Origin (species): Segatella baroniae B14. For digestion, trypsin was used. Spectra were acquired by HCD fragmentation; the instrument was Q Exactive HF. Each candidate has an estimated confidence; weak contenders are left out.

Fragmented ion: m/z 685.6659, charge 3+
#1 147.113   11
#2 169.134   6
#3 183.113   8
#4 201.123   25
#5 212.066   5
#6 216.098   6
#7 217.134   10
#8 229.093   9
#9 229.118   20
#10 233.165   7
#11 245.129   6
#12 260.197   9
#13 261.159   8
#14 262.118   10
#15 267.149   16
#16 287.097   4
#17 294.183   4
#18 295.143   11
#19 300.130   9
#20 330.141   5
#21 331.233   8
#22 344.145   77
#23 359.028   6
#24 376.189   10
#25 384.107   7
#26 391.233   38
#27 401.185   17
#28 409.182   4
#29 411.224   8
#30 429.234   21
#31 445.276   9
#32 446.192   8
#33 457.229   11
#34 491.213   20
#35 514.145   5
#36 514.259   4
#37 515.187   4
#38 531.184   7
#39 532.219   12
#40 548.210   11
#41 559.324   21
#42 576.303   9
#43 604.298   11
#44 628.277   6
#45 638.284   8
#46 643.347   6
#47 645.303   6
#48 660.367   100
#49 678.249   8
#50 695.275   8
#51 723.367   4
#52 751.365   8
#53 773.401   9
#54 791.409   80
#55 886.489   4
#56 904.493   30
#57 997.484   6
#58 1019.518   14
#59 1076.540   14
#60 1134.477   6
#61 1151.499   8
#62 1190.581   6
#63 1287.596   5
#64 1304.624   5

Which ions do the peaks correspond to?
147.113 [y_1], 201.123 [a_2], 216.098 [int TN], 229.093 [int NN], 229.118 [b_2], 233.165 [int IF-CO], 260.197 [y_2], 261.159 [int IF], 262.118 [int FN], 267.149 [int FF-CO], 287.097 [int NGD], 295.143 [int FF], 300.130 [int NNA], 330.141 [int TNN], 331.233 [y_3], 344.145 [b_3], 376.189 [int DIF], 429.234 [a_4], 445.276 [y_4], 457.229 [b_4], 491.213 [int DDIF], 559.324 [y_5], 576.303 [a_5], 604.298 [b_5], 660.367 [y_6], 723.367 [a_6], 751.365 [b_6], 773.401 [y_7-H2O], 791.409 [y_7], 886.489 [y_8-H2O], 904.493 [y_8], 1019.518 [y_9], 1076.540 [y_10], 1134.477 [b_10-NH3], 1151.499 [b_10], 1190.581 [y_11], 1287.596 [y_12-NH3], 1304.624 [y_12]

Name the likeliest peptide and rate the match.
LDDIFFNNGDLMTNNAIK
Estimated confidence: 0.99